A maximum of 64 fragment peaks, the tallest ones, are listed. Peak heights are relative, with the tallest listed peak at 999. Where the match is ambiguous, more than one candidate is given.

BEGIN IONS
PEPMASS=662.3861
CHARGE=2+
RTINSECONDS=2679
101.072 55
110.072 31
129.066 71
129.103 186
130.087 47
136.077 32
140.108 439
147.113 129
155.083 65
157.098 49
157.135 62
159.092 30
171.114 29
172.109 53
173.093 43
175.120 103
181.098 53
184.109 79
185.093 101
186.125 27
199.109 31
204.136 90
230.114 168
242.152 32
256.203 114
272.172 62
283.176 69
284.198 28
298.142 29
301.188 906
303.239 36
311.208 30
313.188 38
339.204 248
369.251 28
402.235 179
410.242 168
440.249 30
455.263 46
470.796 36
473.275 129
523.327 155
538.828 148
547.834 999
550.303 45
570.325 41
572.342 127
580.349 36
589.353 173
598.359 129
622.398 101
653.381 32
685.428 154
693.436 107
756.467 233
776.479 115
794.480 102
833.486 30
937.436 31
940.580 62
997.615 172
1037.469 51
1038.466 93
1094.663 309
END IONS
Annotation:
547.834 y11++
301.188 y3
1094.663 y11
339.204 PGK(+56.03) internal
756.467 y8
129.103 y1-H2O
402.235 y4
589.353 y12-H2O++
997.615 y10
230.114 b3
410.242 PGK(+56.03)A internal
523.327 PGK(+56.03)AL internal
685.428 y7
538.828 y11-H2O++
147.113 y1
473.275 y5
598.359 y12++
572.342 y6
622.398 PGK(+56.03)ALV internal
204.136 y2
129.066 b2
283.176 y3-H2O
155.083 PG internal
940.580 y9
101.072 a2
181.098 TP-H2O internal
130.087 y1-NH3
455.263 y5-H2O
550.303 b6-H2O
173.093 AT internal
313.188 GK(+56.03)A internal
470.796 y9++
653.381 parent-H2O++
242.152 GK(+56.03) internal
199.109 TP internal
440.249 TPGK(+56.03) internal
833.486 b9-H2O
171.114 VA internal
369.251 K(+56.03)AL internal
284.198 ALV internal
186.125 y2-H2O
Ranked matches:
1. GATPGK(+56.03)ALVATPGK, 90%
Calculated monoisotopic mass: 1322.7558 Da
Error: +1.4 ppm
Matched intensity: 76%
Backbone bonds with an ion: 12 of 13
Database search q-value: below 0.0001
From protein: Nucleolin (NCL, P19338)

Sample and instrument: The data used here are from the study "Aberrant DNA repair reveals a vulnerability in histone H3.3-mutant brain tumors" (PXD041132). Sample origin: Homo sapiens. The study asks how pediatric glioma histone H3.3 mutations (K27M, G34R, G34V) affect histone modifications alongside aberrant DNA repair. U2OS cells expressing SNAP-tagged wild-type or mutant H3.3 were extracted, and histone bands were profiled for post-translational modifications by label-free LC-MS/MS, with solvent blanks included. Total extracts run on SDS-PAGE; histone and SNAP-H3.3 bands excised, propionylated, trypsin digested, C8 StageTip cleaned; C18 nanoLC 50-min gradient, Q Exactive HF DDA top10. Conditions of this sample: strain: U2OS; material: cells (histone gel bands from total extract). The sample was digested using trypsin. Setup: Q Exactive HF, HCD.